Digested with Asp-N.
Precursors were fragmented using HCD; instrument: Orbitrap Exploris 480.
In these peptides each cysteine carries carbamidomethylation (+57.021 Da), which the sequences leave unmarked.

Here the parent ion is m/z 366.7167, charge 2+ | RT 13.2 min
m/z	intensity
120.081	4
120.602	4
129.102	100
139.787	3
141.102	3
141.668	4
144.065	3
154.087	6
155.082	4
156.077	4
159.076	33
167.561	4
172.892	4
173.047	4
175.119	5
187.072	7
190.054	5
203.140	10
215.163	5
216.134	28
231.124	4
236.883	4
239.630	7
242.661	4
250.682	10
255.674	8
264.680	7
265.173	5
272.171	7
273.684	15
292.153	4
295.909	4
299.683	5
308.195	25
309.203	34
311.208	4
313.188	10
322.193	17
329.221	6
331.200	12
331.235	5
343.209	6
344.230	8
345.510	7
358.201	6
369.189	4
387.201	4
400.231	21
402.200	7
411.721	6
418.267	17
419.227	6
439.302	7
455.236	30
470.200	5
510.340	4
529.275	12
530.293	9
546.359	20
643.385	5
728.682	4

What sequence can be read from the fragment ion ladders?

At charge 2+, a precursor m/z of 366.7167 gives a neutral mass of 731.419 Da.

y ions in order from the C-terminus, measured from water plus a proton (19.018):
y2 203.140: +184.122 = a mass that would fit A + L/I
y3 331.235: +128.095 = K
y4 418.267: +87.032 = S
y5 546.359: +128.092 = K
Subtract the last y ion from the whole peptide (MH+): 186.07 = a mass that would fit W, or A + D, or E + G

With a proton (1.007) as the starting point, the b ladder from the N-terminus reads:
b? 187.072: +186.065 = a mass that would fit W, or A + D, or E + G
b? 402.200: +215.128 = a mass that would fit K + S
b? 530.293: +128.093 = K
b? 643.385: +113.092 = L/I
Final b -> MH+ less water: 71.03 = A

Partial sequence: (186.065 Da)KSKLA. Mass does not tell L from I, so L stands for either.

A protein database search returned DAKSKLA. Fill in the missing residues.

DA accounts for the 186.065 gap (calc. 186.064).
Its calculated mass is 731.418 Da, and the precursor gives 731.419.

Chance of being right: 0.99
What each peak is:
159.076,a2
187.072,b2
203.140,y2
264.680,y5-H2O(2+)
265.173,y5-NH3(2+)
273.684,y5(2+)
309.203,y6(2+)
311.208,internal SKL-H2O
313.188,b6-H2O(2+)
322.193,b6(2+)
329.221,internal SKL
331.235,y3
344.230,internal KSK
358.201,prec-NH3(2+)
402.200,b4
418.267,y4
530.293,b5
546.359,y5
643.385,b6